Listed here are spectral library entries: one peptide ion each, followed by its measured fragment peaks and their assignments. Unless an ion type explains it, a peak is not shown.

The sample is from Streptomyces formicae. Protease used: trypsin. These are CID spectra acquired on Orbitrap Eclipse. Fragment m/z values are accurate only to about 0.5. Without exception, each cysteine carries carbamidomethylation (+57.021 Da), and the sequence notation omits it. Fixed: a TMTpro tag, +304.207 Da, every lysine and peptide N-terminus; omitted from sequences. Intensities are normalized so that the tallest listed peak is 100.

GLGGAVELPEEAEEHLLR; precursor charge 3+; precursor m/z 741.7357
380.22(24) [b6(2+)] 444.74(21) [b7(2+)] 589.31(20) [b4] 611.81(72) [y10(2+)] 660.37(60) [b5] 661.32(29) [b5 M+1] 668.32(40) [y11(2+)] 759.43(32) [b6]
796.43(14) [y6] 867.44(25) [y7] 888.51(72) [b7] 889.49(39) [b7 M+1] 968.96(16) [b16(2+)] 1001.58(90) [b8] 1002.60(55) [b8 M+1] 1025.53(26) [b17(2+)]
1222.60(100) [y10]
Confidence in the match: 0.99

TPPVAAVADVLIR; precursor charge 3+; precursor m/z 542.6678
175.14(6) [y1] 288.16(41) [y2] 401.32(14) [y3] 421.23(81) [b6(2+)] 428.74(5) [y8(2+)] 464.35(11) [y9(2+)] 470.91(100) [b7(2+)] 500.36(6) [y4]
506.31(48) [b8(2+)] 563.87(9) [b9(2+)] 613.40(35) [b10(2+)] 615.37(37) [y5] 669.94(83) [b11(2+)] 686.47(56) [y6] 687.44(19) [y6 M+1] 699.50(9) [b4]
726.46(23) [b12(2+)] 785.51(17) [y7] 786.53(6) [y7 M+1] 841.58(7) [b6]
Confidence in the match: 0.99

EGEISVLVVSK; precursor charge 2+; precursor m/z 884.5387
451.33(48) [y1] 538.25(37) [y2] 620.30(33) [b3] 637.36(40) [y3] 736.58(29) [y4] 849.59(100) [y5] 1032.56(43) [b7] 1035.58(37) [y7]
1131.75(43) [b8 or y8-NH3] 1230.69(47) [b9] 1334.72(32) [y10]
Confidence in the match: 0.99

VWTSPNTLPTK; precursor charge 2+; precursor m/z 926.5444
376.32(5) [a1] 404.34(18) [b1] 451.37(8) [y1] 590.38(10) [b2] 649.48(100) [y3] 650.41(8) [y3 M+1] 691.44(17) [b3] 760.49(9) [b4-H2O]
762.53(11) [y4] 778.48(30) [b4] 858.49(20) [b5-NH3] 863.53(7) [y5] 917.53(6) [p-H2O(2+)] 1074.70(37) [y7] 1075.70(7) [y7 M+1] 1090.58(12) [b7]
1161.66(20) [y8] 1175.67(6) [a8] 1185.64(18) [b8-H2O] 1203.70(73) [b8] 1204.69(9) [b8 M+1] 1262.79(17) [y9] 1401.74(6) [b10] 1448.82(34) [y10]
Confidence in the match: 0.99